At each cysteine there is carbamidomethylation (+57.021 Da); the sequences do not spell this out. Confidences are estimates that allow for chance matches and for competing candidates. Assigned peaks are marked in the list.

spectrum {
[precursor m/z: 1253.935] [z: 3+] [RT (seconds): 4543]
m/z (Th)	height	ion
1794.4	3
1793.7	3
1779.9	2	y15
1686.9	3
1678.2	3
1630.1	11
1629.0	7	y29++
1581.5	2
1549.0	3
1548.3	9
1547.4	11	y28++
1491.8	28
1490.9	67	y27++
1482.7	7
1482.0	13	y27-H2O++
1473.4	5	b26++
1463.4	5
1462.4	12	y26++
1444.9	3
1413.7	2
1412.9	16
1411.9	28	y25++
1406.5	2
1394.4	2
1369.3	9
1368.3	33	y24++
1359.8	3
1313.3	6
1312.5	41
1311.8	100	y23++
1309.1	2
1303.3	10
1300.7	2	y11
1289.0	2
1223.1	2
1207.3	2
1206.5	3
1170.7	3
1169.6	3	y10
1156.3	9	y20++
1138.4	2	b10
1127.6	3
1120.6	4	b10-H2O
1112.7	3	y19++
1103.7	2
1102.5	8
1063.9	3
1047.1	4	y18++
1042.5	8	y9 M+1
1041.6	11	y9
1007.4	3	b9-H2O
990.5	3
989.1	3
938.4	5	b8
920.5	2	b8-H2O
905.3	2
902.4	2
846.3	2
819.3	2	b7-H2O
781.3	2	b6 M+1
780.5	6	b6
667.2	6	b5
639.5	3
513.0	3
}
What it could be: {"DLCDYLGTSLPLTSMAQNSTQYMKPEEVIDAIR": "almost certain"}
Chemical formula: C161H259N41O56S3; Monoisotopic mass: 3758.7841 Da; Share of listed intensity explained: 62%; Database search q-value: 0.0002; From protein: Mitochondrial processing peptidase alpha subunit (TCDM_06891, V5BB16); Protein positions: 488-520

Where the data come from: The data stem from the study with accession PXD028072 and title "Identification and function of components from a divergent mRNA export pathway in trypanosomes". Sampled organism(s): Trypanosoma cruzi Dm28c. Recorded for this sample: strain: Dm28c; genotype: wild type. Digestion of the proteins employed trypsin. The mass spectrometer used for acquisition was LTQ Orbitrap XL ETD. Fragment masses are of low resolution, good to about 0.5 m/z.